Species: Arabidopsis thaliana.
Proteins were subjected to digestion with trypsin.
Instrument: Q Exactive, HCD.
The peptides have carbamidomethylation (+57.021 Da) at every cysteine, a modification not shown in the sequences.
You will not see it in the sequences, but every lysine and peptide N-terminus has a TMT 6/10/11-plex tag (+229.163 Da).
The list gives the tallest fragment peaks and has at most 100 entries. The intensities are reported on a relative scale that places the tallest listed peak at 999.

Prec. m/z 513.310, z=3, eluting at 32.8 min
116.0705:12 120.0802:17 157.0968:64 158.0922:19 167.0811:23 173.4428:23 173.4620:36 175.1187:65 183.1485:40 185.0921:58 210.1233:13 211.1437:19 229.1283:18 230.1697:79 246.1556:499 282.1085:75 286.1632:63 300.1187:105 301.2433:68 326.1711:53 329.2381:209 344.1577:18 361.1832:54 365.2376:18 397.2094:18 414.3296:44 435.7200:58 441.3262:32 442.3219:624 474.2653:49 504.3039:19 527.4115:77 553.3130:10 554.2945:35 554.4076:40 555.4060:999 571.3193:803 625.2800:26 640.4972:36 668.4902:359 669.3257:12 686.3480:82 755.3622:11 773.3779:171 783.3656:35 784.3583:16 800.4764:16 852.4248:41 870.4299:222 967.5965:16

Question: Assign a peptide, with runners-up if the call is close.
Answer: VLLLPSDPLDAR
Reliability: 99%
Alternatives: -

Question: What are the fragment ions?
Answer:
157.10	internal-PS-CO
158.09	y1-NH3
167.08	internal-PS-H2O
175.12	y1
183.15	internal-LP-CO
185.09	internal-PS
211.14	internal-LP
229.13	y2-NH3
230.17	tag ion
246.16	y2
282.11	internal-PSD-H2O
286.16	y5²⁺
300.12	internal-PSD
301.24	a1
326.17	internal-DPL
329.24	b1
344.16	y3-NH3
361.18	y3
397.21	internal-PLDA
414.33	a2
435.72	y8²⁺
442.32	b2
474.27	y4
527.41	a3
553.31	y5-H2O
554.29	y5-NH3
555.41	b3
571.32	y5
625.28	internal-PSDPLD
640.50	a4
668.49	b4
669.33	y6-NH3
686.35	y6
755.36	y7-H2O
773.38	y7
852.42	y8-H2O
870.43	y8
967.60	b7

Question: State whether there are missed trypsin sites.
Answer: It has none.

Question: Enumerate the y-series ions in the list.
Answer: y1, y2, y3, y4, y5, y6, y7 and y8.

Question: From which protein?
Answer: Peptide chain release factor APG3, chloroplastic (APG3, Q8RX79), residues 154 to 165; it is shared, with other genes numbering 1.

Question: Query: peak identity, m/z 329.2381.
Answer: The peak at m/z 329.2381 is assigned to b1, which represents the first residue (V), charge 1+.